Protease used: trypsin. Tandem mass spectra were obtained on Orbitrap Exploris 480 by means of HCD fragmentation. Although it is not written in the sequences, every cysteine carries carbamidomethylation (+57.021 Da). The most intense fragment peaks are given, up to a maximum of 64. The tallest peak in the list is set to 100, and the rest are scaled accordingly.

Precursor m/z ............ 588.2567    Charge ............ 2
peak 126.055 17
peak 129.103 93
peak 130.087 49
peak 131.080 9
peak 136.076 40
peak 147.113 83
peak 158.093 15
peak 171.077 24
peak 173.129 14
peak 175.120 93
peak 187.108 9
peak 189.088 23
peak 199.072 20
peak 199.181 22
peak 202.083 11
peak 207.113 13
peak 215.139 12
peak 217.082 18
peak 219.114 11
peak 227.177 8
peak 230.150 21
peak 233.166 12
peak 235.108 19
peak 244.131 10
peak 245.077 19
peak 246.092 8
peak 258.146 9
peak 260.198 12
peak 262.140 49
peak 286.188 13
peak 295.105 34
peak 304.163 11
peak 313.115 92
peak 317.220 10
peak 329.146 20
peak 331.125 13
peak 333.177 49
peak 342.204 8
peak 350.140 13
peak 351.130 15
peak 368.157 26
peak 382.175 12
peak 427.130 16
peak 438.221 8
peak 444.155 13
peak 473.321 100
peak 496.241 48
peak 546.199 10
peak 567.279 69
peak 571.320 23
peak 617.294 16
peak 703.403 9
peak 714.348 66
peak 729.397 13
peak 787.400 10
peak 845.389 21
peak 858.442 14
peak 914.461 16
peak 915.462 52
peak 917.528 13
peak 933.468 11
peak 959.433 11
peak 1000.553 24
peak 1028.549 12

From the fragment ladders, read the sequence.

Taking the precursor at m/z 588.2567 with its charge of 2+, we get a neutral mass of 1174.499 Da.

y series, reading in from the C-terminus, initial value water plus a proton (19.018):
y1 147.113: +128.095 = K
y2 262.140: +115.027 = D
y3 333.177: +71.037 = A
y4 496.241: +163.064 = Y
y5 567.279: +71.038 = A
y6 714.348: +147.069 = F
y7 845.389: +131.041 = M
y8 959.433: +114.044 = N
From: last y ion; to: whole peptide (MH+); difference: 216.07 = possibly D + T, or E + S (order not shown)

b series, N-terminal residue first, counted from a proton (1.007):
b2 217.082: +216.075 = possibly D + T, or E + S (order not shown)
b3 331.125: +114.043 = N

Together the steps give {216.075}NMFAYADK, with each open stretch written as its mass.

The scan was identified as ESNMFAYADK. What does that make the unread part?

216.075 Da is ES, whose residues add up to 216.075.
Calculated mass 1174.496 Da; observed 1174.499 Da.

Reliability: 99%
Fragment matches: y1 at 147.113 | y2 at 262.140 | y3 at 333.177 | y4 at 496.241 | y5 at 567.279 | y6 at 714.348 | y7 at 845.389 | y8 at 959.433 | b2 at 217.082 | b3 at 331.125 | y1-H2O at 129.103 | y1-NH3 at 130.087 | y2-H2O at 244.131 | b2-H2O at 199.072 | b3-H2O at 313.115 | b4-H2O at 444.155 | a2 at 189.088 | int(SN) at 202.083 | int(AY-CO) at 207.113 | int(FA) at 219.114 | int(AY) at 235.108 | int(NM) at 246.092 | int(FAY) at 382.175 | Y immonium at 136.076